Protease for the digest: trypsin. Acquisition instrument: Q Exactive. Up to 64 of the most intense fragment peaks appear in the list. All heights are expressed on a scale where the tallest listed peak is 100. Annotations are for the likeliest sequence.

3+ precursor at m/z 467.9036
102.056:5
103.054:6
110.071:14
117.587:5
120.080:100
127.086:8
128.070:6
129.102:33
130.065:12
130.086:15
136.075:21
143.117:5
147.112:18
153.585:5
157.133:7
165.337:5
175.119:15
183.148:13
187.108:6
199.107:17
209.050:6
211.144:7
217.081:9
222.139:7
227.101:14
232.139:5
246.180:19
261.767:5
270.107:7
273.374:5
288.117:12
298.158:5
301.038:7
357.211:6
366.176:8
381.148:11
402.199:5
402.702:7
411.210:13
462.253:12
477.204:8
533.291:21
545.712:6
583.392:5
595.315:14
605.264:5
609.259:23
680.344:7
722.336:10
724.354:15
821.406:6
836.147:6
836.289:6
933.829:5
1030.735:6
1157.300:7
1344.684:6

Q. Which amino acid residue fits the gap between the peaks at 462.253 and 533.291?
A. The observed gap, 71.038, agrees with the residue mass of alanine (A), 71.037.

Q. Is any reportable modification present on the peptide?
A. Modifications to report: none.

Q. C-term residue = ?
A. K, that is, lysine.

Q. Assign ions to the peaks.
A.
- y1 +K, 147.11
- y2 +V, 246.18
- y4 +SE, 462.25
- y5 +A, 533.29
- b3 +DQH, 381.15
- b5 +LD, 609.26
- b6 +L, 722.34
- y1-H2O, 129.10
- y1-NH3, 130.09
- y3-H2O, 357.21
- b4-NH3, 477.20
- int SE, 217.08
- int ASE-H2O, 270.11
- int ASE, 288.12
- int HLD, 366.18
- imm. E, 102.06
- imm. H, 110.07
- imm. F, 120.08

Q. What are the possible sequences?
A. DQHLDLFASEVK - almost certain, 99%

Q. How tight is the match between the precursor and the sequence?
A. Calc. m/z 467.9051, error -3.3 ppm.

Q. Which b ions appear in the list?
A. b3, b5 and b6.

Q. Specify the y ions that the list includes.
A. y1, y2, y4 and y5.

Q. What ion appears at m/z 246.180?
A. m/z: 246.180 | Ion: y2 | Description: the last 2 residues (VK), charge 1+